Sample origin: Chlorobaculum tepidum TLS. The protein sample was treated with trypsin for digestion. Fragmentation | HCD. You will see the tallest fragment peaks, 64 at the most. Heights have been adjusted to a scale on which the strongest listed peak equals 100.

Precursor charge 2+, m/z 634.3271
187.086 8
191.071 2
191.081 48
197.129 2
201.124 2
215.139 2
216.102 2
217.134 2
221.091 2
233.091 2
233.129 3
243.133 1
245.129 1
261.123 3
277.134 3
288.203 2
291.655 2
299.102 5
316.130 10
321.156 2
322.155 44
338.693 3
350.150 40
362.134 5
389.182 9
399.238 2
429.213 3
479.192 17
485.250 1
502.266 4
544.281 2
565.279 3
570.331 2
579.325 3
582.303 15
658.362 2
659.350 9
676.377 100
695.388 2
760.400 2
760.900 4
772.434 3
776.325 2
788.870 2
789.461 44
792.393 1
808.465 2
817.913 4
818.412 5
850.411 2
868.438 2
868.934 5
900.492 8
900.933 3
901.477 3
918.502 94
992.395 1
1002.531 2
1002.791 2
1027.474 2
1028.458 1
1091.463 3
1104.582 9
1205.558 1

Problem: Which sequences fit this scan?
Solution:
1. YWELPYQLR [almost certain]

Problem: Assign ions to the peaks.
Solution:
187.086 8 none
191.071 2 none
191.081 48 none
197.129 2 none
201.124 2 none
215.139 2 EL-CO internal
216.102 2 none
217.134 2 none
221.091 2 none
233.091 2 none
233.129 3 PY-CO internal
243.133 1 EL internal
245.129 1 none
261.123 3 PY internal
277.134 3 none
288.203 2 y2
291.655 2 none
299.102 5 none
316.130 10 WE internal
321.156 2 none
322.155 44 a2
338.693 3 y5^2
350.150 40 b2
362.134 5 none
389.182 9 PYQ internal
399.238 2 y3-NH3
429.213 3 WEL internal
479.192 17 b3
485.250 1 none
502.266 4 LPYQ internal
544.281 2 y8-NH3^2
565.279 3 none
570.331 2 none
579.325 3 y4
582.303 15 none
658.362 2 none
659.350 9 y5-NH3
676.377 100 y5
695.388 2 none
760.400 2 none
760.900 4 none
772.434 3 y6-NH3
776.325 2 none
788.870 2 none
789.461 44 y6
792.393 1 none
808.465 2 none
817.913 4 none
818.412 5 none
850.411 2 none
868.438 2 none
868.934 5 none
900.492 8 y7-H2O
900.933 3 none
901.477 3 y7-NH3
918.502 94 y7
992.395 1 none
1002.531 2 none
1002.791 2 none
1027.474 2 none
1028.458 1 none
1091.463 3 none
1104.582 9 y8
1205.558 1 none
Another precursor seems to contribute: VTDIM[Oxidation]RDEDLLPFYR, 3+, precursor 633.65. Ions: 201.124 b2 | 485.250 y3 | 582.303 y4 | 695.388 y5 | 808.465 y6 | 1091.463 b9